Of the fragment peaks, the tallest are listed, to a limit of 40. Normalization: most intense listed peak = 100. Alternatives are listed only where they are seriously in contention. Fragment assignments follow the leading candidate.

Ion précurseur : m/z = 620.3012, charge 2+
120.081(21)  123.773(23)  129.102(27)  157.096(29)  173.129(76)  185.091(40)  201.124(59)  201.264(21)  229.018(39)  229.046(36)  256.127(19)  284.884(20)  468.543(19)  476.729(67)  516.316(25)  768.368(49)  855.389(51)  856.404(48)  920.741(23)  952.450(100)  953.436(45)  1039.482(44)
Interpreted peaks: 120.081 is imm(F); 157.096 is int SP-CO; 173.129 is a(2); 185.091 is int SP; 201.124 is b(2); 476.729 is y(9)++; 768.368 is y(7); 855.389 is y(8); 952.450 is y(9); 1039.482 is y(10)
Suggested sequence: SLSPSSNSAFSR
Confidence in the match: high
Elemental formula: C51H82N16O20
Intensity explained: 61%
From protein: Junctional cadherin 5-associated protein (JCAD, Q9P266)
Residues: 755-766
Organism: Homo sapiens
Residues the ladder does not order: S1-L2, S6-R12

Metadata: Species sampled: Homo sapiens. Recorded for this sample: material: frontal cortex; clinical group: Alzheimer's disease. The enzyme used for digestion was trypsin. Peptides were fragmented with HCD and the spectra were recorded on Orbitrap Eclipse.